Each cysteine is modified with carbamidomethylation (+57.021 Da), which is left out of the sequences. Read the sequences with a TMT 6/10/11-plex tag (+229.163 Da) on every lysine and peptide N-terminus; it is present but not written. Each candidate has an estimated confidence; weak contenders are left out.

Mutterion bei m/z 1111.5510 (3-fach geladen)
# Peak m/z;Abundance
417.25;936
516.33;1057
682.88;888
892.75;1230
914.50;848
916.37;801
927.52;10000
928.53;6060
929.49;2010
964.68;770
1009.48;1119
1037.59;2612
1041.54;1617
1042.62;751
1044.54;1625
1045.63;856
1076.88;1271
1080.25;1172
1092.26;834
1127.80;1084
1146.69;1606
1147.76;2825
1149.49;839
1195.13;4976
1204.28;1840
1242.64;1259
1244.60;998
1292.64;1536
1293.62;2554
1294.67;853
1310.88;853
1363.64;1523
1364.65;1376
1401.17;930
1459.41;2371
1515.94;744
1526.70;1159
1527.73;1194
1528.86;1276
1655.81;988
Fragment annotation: 417.25 [y3]; 516.33 [y4]; 892.75 [b13++]; 927.52 [y8]; 928.53 [y8 isotope]; 964.68 [b15++]; 1044.54 [b7]; 1045.63 [b7 isotope]; 1242.64 [y11]; 1292.64 [b9]; 1363.64 [b10]; 1364.65 [b10 isotope]; 1526.70 [b11]; 1527.73 [b11 isotope]
Proposed peptide: TQLDDLETFAYQEGSYDSLPQSVVLER, good, 90%
Mods: only the fixed ones | Elemental formula: C144[13C]4H227N34[15N]O52 | Monoisotopic mass: 3331.6299 Da | Error: +0.4 ppm | Bonds covered: 10 of 26 | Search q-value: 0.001 | Observed mass: 3331.631 Da

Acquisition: Organism of origin: Homo sapiens. Recorded for this sample: fraction: 17. Proteins were proteolysed with trypsin. Acquired on Orbitrap Fusion Lumos with CID. MS2 resolution: low (0.5 m/z tolerance).